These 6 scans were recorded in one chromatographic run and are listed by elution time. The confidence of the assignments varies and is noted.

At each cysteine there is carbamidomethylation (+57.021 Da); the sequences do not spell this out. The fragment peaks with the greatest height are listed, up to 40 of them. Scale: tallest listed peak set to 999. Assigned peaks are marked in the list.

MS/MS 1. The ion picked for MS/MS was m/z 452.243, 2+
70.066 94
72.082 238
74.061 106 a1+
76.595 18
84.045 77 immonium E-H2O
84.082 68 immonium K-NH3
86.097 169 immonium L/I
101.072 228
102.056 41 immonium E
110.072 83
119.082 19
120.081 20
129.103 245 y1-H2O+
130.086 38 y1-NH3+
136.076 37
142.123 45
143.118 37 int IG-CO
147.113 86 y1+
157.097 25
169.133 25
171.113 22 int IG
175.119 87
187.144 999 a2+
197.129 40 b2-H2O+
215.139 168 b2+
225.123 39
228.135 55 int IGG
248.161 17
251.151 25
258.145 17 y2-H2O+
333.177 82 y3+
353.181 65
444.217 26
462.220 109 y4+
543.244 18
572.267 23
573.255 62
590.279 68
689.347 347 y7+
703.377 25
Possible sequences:
- TIIGGEGEK: moderate, 70%

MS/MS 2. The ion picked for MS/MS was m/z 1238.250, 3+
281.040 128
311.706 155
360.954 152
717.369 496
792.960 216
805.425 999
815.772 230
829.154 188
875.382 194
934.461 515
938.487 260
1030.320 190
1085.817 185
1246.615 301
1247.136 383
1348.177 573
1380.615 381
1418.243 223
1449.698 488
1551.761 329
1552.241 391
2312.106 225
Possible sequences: none found

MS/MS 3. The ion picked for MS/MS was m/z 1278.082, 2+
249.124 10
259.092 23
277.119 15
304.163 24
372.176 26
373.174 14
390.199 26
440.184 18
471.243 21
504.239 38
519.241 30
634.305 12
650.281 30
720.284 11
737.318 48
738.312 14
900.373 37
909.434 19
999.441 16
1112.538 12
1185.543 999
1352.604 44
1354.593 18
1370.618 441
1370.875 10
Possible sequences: unassigned

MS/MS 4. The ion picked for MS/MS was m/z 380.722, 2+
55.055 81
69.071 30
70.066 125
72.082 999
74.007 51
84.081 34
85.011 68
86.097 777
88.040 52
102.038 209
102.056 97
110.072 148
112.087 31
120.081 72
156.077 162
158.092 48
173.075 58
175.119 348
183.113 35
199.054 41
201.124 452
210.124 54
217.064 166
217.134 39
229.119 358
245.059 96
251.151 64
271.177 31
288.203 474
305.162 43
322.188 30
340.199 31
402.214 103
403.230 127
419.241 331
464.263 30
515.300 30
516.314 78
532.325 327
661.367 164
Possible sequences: unknown

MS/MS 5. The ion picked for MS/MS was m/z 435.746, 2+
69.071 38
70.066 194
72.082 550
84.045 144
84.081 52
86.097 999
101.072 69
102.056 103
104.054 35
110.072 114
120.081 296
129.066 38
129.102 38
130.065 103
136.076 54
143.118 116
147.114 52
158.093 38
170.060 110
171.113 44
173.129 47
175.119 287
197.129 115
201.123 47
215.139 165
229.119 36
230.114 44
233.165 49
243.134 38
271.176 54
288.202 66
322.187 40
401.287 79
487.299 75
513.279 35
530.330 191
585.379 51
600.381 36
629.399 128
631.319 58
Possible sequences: unassigned

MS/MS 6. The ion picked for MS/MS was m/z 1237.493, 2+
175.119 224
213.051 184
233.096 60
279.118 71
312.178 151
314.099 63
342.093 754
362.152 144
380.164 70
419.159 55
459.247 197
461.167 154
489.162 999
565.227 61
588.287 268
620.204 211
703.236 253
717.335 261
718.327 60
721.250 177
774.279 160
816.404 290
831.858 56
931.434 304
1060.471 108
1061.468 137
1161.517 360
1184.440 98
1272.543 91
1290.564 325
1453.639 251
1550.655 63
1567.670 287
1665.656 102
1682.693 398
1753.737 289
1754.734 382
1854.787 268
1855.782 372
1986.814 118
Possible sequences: no confident match

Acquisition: The proteins underwent trypsin digestion. Fragmentation = HCD.